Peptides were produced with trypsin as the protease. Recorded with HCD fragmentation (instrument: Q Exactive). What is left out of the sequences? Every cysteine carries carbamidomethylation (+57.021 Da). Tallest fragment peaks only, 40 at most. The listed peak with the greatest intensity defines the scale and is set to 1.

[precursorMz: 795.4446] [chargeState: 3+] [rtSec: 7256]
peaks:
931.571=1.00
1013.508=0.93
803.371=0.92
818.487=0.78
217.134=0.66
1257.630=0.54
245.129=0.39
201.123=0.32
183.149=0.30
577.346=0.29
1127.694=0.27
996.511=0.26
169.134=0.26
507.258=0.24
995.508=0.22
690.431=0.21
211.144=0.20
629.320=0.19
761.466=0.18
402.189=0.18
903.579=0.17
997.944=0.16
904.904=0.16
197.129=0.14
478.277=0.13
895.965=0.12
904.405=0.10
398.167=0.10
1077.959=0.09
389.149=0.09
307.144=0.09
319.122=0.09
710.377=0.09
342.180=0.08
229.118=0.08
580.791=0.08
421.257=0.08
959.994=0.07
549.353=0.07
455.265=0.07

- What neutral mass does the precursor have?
  In daltons, 2383.312, from (m/z − 1.00728) × 3.

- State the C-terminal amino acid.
  The residue is lysine (K).

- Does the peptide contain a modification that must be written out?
  Negative.

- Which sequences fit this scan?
  1. AIVHGVIAGIPVPFPLPNADVCK | 99%

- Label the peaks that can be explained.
  internal PV-CO 169.134
internal IP-CO 183.149
internal PV 197.129
internal IP 211.144
internal PF-CO 217.134
internal PF 245.129
y2 307.144
internal PFP 342.180
internal PNAD 398.167
y7^2+ 402.189
b4 421.257
internal PFPL 455.265
b5 478.277
y9^2+ 507.258
a6 549.353
b6 577.346
y10^2+ 580.791
y11^2+ 629.320
b7 690.431
b8 761.466
y7 803.371
b9 818.487
a10 903.579
b10 931.571
y9 1013.508
b12 1127.694
y11 1257.630

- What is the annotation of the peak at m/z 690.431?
  For m/z 690.431, the assignment is b7: the first 7 residues (AIVHGVI), charge 1+.

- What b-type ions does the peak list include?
  b4, b5, b6, b7, b8, b9, b10 and b12.